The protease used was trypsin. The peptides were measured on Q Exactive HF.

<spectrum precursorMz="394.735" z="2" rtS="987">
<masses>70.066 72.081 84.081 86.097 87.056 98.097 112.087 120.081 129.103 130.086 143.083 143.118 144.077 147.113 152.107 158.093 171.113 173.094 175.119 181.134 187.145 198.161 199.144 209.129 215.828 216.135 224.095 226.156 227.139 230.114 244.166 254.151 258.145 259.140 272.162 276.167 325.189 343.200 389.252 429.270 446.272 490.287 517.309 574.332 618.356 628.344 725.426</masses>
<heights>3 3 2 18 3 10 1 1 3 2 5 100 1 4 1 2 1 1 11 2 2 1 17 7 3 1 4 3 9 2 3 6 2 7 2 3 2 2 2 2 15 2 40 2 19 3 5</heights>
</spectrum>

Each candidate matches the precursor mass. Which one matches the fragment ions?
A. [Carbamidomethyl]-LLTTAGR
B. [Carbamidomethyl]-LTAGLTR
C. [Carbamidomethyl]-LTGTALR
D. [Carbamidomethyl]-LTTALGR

Candidate B: [Carbamidomethyl]-LTAGLTR. For the b and y ions, the match counts are 3 for A, 9 for B, 5 for C and 5 for D.

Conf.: 90%
Peak assignments: a1 143.118, y5 517.309, y6 618.356, imm L/I 86.097, y4 446.272, y1 175.119, y2-NH3 259.140, b2-H2O 254.151, y2 276.167, a2 244.166, y1-NH3 158.093, int TAG 230.114, b2 272.162, y3 389.252, b3-H2O 325.189, b3 343.200, b1 171.113, imm R-NH3 112.087, int TA 173.094